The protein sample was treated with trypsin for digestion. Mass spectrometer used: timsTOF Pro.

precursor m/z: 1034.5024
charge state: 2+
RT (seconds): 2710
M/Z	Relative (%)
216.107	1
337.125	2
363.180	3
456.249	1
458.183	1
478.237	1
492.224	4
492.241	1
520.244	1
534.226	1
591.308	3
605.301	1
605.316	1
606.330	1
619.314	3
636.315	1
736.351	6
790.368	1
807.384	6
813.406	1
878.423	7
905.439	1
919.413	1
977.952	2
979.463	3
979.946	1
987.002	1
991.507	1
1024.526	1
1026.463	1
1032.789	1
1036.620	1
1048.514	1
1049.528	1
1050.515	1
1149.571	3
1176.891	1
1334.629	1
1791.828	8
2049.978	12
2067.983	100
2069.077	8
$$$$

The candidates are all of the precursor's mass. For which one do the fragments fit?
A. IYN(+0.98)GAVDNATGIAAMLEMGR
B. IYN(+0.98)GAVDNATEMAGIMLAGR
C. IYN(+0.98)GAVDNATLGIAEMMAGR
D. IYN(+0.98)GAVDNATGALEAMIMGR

IYN(+0.98)GAVDNATGIAAMLEMGR, option A. Series b and y, matched ions: 14 for A, 8 for B, 9 for C and 11 for D.

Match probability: 85%
Peak identities: 2067.983 = parent+, 1791.828 = y18+, 878.423 = y8+, 807.384 = y7+, 736.351 = y6+, 492.224 = y4+, 363.180 = y3+, 619.314 = b6+, 1149.571 = y11+, 977.952 = y19++, 1048.514 = y10+, 492.241 = a5+, 991.507 = y9+, 919.413 = b9+, 605.301 = y5+, 790.368 = y7-NH3+, 520.244 = b5+